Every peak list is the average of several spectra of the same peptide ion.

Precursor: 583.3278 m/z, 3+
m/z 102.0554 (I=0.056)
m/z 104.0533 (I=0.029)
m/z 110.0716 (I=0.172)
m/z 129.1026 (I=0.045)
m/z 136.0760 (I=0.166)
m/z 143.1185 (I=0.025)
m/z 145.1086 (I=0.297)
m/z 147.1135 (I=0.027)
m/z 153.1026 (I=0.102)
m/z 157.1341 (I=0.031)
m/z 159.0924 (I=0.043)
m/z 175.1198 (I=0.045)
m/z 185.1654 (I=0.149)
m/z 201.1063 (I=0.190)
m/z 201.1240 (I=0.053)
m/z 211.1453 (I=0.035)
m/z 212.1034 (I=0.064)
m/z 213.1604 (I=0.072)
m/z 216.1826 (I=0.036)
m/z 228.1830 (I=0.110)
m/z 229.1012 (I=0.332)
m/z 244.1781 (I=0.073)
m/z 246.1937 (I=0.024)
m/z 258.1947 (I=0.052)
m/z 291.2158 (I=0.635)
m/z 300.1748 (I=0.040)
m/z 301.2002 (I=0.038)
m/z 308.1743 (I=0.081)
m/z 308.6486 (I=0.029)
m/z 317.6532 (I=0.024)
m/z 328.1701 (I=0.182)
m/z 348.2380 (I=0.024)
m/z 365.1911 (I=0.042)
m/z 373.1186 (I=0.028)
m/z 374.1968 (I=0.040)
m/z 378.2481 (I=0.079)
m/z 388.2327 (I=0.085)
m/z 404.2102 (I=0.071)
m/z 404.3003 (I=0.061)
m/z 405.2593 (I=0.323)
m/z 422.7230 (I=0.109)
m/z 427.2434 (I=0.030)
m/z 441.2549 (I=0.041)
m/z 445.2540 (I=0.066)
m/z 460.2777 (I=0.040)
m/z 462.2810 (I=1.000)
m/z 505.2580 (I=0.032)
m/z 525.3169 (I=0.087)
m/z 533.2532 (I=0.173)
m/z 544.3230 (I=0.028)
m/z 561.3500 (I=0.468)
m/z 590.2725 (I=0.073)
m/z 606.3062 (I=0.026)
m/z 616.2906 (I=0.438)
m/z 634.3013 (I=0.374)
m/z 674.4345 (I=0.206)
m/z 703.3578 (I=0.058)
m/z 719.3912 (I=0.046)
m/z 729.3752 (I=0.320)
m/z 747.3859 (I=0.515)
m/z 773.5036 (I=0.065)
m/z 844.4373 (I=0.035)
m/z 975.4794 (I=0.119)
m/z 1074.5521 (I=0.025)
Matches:
1) (+144.10)-VC(+57.02)ETIPMVLVGNK(+144.10): very high
Mods: an iTRAQ 4-plex tag on the N-terminus, carbamidomethylation on C2 and an iTRAQ 4-plex tag on K13
Chemical formula: C71[13C]6H134N18[15N]2O21S2
Monoisotopic mass: 1746.9616 Da
Peak identities:
291.22  y1+
405.26  y2+
462.28  y3+
561.35  y4+
674.43  y5+
773.50  y6+
244.18  b1+
404.21  b2+
533.25  b3+
634.30  b4+
747.39  b5+
844.44  b6+
975.48  b7+
1074.55  b8+
388.23  y2-NH3+
445.25  y3-NH3+
544.32  y4-NH3+
616.29  b4-H2O+
729.38  b5-H2O+
216.18  a1+
505.26  a3+
606.31  a4+
719.39  a5+
185.17  internal VL-CO
201.11  internal PM-CO
211.15  internal IP
213.16  internal VL
229.10  internal PM
328.17  internal PMV
441.25  internal IPMV
102.06  E immonium
104.05  M immonium
145.11  tag ion

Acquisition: The sample was obtained from Plasmodium falciparum. Fragmentation was carried out by HCD.